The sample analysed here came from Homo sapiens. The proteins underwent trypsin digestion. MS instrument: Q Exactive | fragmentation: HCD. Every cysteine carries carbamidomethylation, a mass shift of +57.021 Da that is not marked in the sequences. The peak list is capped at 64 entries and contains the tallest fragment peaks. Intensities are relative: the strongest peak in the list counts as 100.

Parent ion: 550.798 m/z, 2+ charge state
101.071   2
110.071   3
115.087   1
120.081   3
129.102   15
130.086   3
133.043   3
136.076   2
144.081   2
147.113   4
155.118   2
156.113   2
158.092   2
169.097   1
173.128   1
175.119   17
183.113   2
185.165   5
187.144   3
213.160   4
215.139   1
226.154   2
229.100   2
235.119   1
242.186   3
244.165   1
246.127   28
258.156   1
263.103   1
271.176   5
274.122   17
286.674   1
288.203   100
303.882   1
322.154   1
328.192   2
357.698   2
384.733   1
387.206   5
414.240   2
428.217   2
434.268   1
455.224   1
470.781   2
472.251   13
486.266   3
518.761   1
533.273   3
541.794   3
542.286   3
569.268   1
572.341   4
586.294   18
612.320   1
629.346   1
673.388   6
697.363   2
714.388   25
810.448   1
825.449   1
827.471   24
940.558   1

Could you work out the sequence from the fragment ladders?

Precursor m/z = 550.798, charge = 2+, neutral mass = 1099.581 Da.

With water plus a proton (19.018) as the starting point, the y ladder from the C-terminus reads:
y1 175.119: +156.101 = R
y(n) 472.251: +297.132 = unidentified residues
y(n) 586.294: +114.043 = N
y(n) 714.388: +128.094 = K
y(n) 827.471: +113.083 = L/I
y(n) 940.558: +113.087 = L/I
The last y ion falls 160.03 short of MH+, which corresponds to C(+57.02)

The b series is read from the N-terminus and starts from a proton (1.007):
b2 274.122: +273.115 = a gap that may be C(+57.02) + L/I, or S + W (this step gives no order)
b3 387.206: +113.084 = L/I
b5 629.346: +242.140 = a gap that may be E + L/I, or K + N (this step gives no order)

So far the sequence reads CLLKN[297.132 Da]R, with masses in place of the unread parts. Mass does not tell L from I, so L stands for either.

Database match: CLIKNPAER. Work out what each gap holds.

Gap 297.132 -> PAE (297.132)
Its calculated mass is 1099.581 Da, and the precursor gives 1099.581.

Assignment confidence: 0.99
Annotated peaks: 246.127 [a2]; 714.388 [y6]; 827.471 [y7]; 586.294 [y5]; 274.122 [b2]; 175.119 [y1]; 472.251 [y4]; 387.206 [b3]; 133.043 [a1]; 242.186 [int. IK]; 542.286 [precursor-NH3++]; 541.794 [precursor-H2O++]; 414.240 [y7++]; 357.698 [y6++]; 158.092 [y1-NH3]; 470.781 [y8++]; 697.363 [y6-NH3]; 258.156 [b4++]; 569.268 [y5-NH3]; 629.346 [b5]; 612.320 [b5-NH3]; 940.558 [y8]; 455.224 [y4-NH3]; 810.448 [y7-NH3]; 169.097 [int. PA]